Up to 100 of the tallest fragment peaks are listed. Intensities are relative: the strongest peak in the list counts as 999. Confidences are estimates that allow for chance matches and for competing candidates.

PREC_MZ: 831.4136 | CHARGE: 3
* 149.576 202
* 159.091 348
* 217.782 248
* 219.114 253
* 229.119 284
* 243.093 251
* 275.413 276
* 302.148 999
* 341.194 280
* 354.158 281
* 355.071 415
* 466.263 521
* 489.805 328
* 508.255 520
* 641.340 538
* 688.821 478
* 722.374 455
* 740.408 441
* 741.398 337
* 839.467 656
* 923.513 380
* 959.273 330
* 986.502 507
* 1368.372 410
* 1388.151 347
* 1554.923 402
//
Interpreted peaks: {"y3 +GHK": 341.194, "y6 +TQA": 641.340, "y7 +V": 740.408, "y8 +V": 839.467, "y9 +M[+15.9949]": 986.502, "imm(W)": 159.091}
Hits:
* APGEEFFSVAWTALM[+15.9949]VVTQAGHK [60%]
Neutral mass: 2491.219 Da

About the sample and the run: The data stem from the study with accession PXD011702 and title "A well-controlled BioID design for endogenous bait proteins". The sample under study is from Homo sapiens. HCT116 cells, doxorubicin 1 µM and biotin 50 µM for 24 h, RIPA lysis, streptavidin bead enrichment of biotinylated proteins, on-bead trypsin digestion, label-free LC-MS/MS on Q Exactive (HCD). Experimental condition: strain: HCT116; material: cells; treatment: doxorubicin and biotin; dose: doxorubicin 1 µM; biotin 50 µM; time: 24 h; medium: McCoy's 5A with dialyzed FBS; extract: streptavidin enrichment of biotinylated proteins. Protease: trypsin. Instrument used: Q Exactive. Note that fragments of known charge are reported as if singly charged.